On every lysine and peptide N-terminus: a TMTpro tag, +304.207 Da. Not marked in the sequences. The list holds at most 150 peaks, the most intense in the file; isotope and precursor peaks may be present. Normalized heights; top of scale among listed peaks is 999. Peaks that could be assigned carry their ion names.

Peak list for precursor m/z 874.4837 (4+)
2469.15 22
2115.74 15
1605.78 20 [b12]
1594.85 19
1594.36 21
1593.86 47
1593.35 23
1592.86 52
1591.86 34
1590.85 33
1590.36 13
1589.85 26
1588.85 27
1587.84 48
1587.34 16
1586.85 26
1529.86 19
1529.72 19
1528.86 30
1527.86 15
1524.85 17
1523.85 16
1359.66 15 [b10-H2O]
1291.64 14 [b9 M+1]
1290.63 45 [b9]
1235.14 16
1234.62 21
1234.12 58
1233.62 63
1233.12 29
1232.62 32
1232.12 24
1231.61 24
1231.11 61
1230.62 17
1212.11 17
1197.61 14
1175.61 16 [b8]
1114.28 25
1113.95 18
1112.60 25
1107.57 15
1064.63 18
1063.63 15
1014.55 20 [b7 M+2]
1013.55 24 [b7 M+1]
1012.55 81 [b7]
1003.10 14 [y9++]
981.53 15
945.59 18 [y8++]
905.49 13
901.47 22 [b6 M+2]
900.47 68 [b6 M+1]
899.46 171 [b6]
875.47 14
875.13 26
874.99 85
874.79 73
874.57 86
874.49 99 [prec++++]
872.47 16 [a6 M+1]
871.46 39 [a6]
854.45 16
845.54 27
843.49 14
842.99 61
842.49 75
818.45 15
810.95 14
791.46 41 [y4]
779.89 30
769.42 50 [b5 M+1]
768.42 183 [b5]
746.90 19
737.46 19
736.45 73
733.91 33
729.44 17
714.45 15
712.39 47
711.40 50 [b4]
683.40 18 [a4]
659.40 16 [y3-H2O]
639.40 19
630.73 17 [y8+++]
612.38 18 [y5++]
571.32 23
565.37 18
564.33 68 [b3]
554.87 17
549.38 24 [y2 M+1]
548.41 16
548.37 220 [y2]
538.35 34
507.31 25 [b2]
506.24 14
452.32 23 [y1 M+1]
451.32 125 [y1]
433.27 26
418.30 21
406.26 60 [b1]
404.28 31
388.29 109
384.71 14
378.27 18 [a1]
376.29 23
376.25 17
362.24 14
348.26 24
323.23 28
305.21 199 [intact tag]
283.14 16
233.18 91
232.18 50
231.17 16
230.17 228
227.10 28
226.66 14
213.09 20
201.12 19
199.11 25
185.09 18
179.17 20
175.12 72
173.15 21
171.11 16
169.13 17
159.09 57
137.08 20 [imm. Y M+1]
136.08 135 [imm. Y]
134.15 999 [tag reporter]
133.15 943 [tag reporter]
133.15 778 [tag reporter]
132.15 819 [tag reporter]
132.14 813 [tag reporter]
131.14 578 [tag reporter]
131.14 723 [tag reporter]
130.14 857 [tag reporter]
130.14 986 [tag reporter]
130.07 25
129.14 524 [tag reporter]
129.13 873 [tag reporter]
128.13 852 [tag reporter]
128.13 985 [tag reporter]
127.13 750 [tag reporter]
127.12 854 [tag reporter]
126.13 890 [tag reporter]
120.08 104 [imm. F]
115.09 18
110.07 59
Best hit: TTGFGMIYDSLDYAKKNEPK
Probability correct: 99%
PTMs: only the fixed ones | Calculated mass: 3493.9273 Da | Matched intensity: 83% | Measured neutral mass: 3493.906 Da

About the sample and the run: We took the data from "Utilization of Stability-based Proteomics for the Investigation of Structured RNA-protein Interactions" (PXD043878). Sample species: Homo sapiens. Conditions of this sample: strain: LNCaP; material: nuclear lysate. The peptides result from digestion with trypsin. Mass spectrometer: Orbitrap Exploris 480. Fragmentation method: HCD.